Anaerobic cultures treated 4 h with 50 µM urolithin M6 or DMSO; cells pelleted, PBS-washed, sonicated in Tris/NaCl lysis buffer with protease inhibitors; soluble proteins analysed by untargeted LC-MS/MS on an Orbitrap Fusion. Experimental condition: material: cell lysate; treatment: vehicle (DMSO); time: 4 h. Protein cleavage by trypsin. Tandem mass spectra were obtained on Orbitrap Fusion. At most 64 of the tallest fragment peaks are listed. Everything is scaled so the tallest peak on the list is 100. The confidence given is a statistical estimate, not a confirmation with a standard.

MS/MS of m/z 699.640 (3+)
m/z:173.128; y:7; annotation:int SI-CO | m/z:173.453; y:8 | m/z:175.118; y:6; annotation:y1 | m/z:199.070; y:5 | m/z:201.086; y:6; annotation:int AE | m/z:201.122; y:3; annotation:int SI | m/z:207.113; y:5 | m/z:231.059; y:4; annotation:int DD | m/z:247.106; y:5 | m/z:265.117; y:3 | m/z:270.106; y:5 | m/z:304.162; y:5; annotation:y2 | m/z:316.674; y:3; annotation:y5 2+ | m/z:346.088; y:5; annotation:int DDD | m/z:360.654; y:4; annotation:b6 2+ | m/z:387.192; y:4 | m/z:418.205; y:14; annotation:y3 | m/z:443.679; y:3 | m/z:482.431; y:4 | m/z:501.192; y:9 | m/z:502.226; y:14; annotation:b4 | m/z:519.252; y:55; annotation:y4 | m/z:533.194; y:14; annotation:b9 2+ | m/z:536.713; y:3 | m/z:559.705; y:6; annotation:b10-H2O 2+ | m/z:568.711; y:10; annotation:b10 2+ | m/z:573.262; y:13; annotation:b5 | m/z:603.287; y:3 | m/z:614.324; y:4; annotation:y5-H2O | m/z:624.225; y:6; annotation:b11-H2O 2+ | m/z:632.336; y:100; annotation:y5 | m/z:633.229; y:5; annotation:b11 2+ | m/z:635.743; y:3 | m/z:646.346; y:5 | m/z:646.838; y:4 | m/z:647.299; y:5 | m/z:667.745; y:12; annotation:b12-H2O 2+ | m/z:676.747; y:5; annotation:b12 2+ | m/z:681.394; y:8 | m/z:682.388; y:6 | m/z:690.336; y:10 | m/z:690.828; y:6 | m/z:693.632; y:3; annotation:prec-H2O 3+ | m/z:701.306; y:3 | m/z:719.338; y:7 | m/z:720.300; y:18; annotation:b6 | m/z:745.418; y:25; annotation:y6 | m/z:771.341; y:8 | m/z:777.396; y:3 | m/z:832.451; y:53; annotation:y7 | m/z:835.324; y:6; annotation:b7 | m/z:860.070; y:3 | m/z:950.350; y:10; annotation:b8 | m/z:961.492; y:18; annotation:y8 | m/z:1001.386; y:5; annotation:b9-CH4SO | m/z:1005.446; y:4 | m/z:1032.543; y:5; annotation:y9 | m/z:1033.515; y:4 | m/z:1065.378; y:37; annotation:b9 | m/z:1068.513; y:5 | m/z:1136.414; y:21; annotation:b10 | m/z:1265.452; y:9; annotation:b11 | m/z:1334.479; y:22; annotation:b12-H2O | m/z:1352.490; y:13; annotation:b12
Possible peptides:
1. RTEDAM[Oxidation]DDDAESIITNER [very strong]
Formula: C81H133N25O38S; Bonds covered: 14 of 17; Source protein: Ferrous iron transport protein B (feoB, A0A3E2VMJ9); Location: 227-244; Protein's organism: Enterocloster citroniae; Neutral mass: 2095.898 Da; Stretches of unproven order: R1-D4